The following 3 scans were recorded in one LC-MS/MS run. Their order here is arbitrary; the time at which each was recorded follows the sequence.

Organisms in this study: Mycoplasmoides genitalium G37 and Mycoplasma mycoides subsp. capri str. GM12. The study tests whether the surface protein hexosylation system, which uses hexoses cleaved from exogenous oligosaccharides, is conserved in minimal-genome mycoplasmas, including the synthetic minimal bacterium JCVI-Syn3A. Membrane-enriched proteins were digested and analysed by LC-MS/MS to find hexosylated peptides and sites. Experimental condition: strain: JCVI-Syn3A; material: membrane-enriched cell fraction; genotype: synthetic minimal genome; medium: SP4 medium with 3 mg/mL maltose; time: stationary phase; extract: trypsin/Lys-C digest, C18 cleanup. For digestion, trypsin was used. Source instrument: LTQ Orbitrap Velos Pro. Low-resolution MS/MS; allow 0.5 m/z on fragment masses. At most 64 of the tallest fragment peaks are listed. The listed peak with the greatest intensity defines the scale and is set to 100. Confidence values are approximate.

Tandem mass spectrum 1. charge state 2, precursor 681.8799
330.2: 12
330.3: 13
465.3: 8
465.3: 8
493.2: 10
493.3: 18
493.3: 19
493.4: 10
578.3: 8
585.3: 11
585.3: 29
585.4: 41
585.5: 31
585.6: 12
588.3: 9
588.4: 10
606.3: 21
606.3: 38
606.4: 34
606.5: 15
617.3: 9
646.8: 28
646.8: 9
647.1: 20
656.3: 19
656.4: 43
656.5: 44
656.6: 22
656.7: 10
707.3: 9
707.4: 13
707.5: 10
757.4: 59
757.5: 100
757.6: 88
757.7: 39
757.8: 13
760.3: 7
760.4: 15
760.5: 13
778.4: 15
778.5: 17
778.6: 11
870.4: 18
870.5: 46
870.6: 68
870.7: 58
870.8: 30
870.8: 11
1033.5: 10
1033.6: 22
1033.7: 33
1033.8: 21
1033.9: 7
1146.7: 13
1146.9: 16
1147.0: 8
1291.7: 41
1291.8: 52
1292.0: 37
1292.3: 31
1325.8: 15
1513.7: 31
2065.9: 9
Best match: TDLYITAPLDIK
How sure: 0.99
Peak identities: b3 = 330.3 | a4 = 465.3 | b4 = 493.3 | a5 = 578.3 | y5 = 585.4 | b5-H2O = 588.4 | b5 = 606.3 | y6 = 656.5 | b6 = 707.4 | y7 = 757.5 | b7-H2O = 760.4 | b7 = 778.5 | y8 = 870.6 | y9 = 1033.7 | y10 = 1146.9
Eluted at 85.3 min

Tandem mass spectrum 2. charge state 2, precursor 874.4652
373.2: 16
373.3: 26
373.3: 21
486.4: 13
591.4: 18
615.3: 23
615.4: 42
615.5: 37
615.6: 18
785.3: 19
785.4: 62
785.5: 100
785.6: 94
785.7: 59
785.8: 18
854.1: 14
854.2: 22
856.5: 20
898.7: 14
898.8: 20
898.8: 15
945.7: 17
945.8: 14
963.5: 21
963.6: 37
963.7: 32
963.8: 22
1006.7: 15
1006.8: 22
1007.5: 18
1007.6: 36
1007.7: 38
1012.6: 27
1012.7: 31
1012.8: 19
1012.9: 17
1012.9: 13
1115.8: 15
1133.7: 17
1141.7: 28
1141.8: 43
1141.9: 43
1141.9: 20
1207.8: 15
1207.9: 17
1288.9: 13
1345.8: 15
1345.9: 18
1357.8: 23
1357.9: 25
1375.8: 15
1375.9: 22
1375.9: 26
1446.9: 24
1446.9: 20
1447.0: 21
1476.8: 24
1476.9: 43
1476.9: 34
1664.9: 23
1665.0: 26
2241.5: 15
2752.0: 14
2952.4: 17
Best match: TSITGFENIGLELTPR
How sure: 0.99
Peak identities: y3 = 373.3 | y4 = 486.4 | y5 = 615.4 | y7 = 785.5 | y8 = 898.8 | b9-H2O = 945.7 | b9 = 963.6 | y9 = 1012.7 | b11-H2O = 1115.8 | b11 = 1133.7 | y10 = 1141.8 | y11 = 1288.9 | y12 = 1345.9 | b13-H2O = 1357.9 | b13 = 1375.9 | y13 = 1446.9 | b14 = 1476.9
Eluted at 96.9 min

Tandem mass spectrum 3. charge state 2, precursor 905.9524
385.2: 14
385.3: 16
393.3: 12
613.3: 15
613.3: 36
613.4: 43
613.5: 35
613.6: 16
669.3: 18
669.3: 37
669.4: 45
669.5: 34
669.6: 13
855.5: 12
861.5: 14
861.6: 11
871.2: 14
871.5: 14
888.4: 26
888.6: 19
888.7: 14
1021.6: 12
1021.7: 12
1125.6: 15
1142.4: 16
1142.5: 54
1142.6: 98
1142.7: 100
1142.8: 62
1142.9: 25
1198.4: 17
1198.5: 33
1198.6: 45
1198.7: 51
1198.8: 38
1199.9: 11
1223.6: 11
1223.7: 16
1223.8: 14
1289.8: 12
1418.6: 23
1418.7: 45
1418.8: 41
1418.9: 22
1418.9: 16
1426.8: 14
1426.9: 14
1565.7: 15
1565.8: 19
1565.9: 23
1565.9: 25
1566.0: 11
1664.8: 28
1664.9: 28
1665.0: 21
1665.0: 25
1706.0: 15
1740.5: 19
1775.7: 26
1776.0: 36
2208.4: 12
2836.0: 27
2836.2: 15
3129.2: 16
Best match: RLDLDTNQADFEFVK
How sure: 0.99
Peak identities: b3 = 385.3 | y3 = 393.3 | b5 = 613.4 | y5 = 669.4 | y7 = 855.5 | b10-NH3 = 1125.6 | b10 = 1142.7 | y10 = 1198.7 | b11 = 1289.8 | b12 = 1418.7 | y12 = 1426.9 | b13 = 1565.9 | b14 = 1664.9
Eluted at 79.3 min